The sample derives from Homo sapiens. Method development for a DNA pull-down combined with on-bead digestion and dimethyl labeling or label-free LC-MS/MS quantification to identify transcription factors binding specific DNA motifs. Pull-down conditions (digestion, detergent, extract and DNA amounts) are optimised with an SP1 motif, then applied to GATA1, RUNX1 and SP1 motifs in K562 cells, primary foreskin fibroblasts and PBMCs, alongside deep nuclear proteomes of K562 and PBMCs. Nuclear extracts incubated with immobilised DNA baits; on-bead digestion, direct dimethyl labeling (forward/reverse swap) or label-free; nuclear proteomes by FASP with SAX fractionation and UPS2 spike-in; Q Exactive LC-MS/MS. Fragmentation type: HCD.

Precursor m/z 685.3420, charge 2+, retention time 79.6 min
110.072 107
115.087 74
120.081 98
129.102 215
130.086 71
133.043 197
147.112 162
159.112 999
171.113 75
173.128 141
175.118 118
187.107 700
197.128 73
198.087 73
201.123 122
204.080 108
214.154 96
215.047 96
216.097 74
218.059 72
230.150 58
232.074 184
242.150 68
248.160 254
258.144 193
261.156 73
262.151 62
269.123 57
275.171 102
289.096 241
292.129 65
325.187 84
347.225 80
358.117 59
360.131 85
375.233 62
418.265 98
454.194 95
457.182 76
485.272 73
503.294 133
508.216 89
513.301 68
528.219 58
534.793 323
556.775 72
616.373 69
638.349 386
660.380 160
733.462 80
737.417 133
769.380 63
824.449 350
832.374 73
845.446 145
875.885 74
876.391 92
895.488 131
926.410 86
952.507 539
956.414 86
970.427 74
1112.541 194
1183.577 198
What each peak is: 129.102 y1-H2O, 130.086 y1-NH3, 133.043 C(cam) immonium, 147.112 y1, 159.112 a2, 171.113 int VA, 173.128 int VT-CO, 187.107 b2, 198.087 int GAS-H2O, 201.123 int VT, 204.080 int AC(cam)-CO, 216.097 int GAS, 218.059 int C(cam)G, 230.150 a3, 232.074 int AC(cam), 248.160 y2, 258.144 b3, 289.096 int AC(cam)G, 292.129 int GYA, 347.225 y3, 360.131 int AC(cam)GA, 418.265 y4, 457.182 b5-H2O, 528.219 b6-H2O, 556.775 y11++, 638.349 y6, 737.417 y7, 824.449 y8, 895.488 y9, 952.507 y10, 1112.541 y11, 1183.577 y12
Hits: {"SVAC(cam)GASVGYAVTK": "99%"}
Mods: carbamidomethylation on C4; Calculated mass: 1368.6708 Da; Mass error: -1.0 ppm; Intensity explained: 68%; Backbone bonds with an ion: 11 of 13; Species: Homo sapiens